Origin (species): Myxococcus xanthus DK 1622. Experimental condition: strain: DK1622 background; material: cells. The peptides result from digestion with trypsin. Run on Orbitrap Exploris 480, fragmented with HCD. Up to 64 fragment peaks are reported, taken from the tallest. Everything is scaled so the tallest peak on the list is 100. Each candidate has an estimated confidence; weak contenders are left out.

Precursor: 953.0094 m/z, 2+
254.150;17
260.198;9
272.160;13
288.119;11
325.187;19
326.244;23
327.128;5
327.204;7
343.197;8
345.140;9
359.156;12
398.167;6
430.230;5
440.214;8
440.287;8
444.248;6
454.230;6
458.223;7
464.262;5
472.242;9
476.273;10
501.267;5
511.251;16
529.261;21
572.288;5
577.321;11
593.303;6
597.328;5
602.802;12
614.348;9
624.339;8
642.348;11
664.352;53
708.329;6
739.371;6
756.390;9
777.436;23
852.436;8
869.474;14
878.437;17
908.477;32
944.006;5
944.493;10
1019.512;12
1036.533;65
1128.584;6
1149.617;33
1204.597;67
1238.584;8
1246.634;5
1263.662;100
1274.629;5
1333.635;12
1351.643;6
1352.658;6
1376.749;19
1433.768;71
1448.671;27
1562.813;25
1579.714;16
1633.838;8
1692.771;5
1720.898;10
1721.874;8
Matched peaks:
- 260.198: y(2)
- 476.273: y(4)
- 577.321: y(5)
- 664.352: y(6)
- 777.436: y(7)
- 908.477: y(8)
- 1036.533: y(9)
- 1149.617: y(10)
- 1263.662: y(11)
- 1376.749: y(12)
- 1433.768: y(13)
- 1562.813: y(14)
- 1633.838: y(15)
- 1720.898: y(16)
- 272.160: b(3)
- 343.197: b(4)
- 472.242: b(5)
- 529.261: b(6)
- 642.348: b(7)
- 756.390: b(8)
- 869.474: b(9)
- 1128.584: b(11)
- 1019.512: y(9)-NH3
- 1246.634: y(11)-NH3
- 254.150: b(3)-H2O
- 325.187: b(4)-H2O
- 454.230: b(5)-H2O
- 511.251: b(6)-H2O
- 624.339: b(7)-H2O
- 739.371: b(8)-NH3
- 444.248: a(5)
- 501.267: a(6)
- 614.348: a(7)
- 944.006: precursor-H2O²⁺
- 944.493: precursor-NH3²⁺
- 288.119: internal SAE
- 345.140: internal SAEG
Best hit: ALSAEGINIQMISTSEIK, 0.90
Modifications: none
Molecular formula: C81H141N21O29S
Backbone bonds with an ion: 14 of 17
Organism: Myxococcus xanthus
Measured neutral mass: 1904.004 Da
Looks chimeric with: VLLMDEPTQGLDEAAFR (2+, m/z 952.97): b(3) 326.244, y(4) 464.262, y(5) 593.303, y(6) 708.329, y(8) 878.437, y(11) 1204.597, y(12) 1333.635, y(13) 1448.671, y(14) 1579.714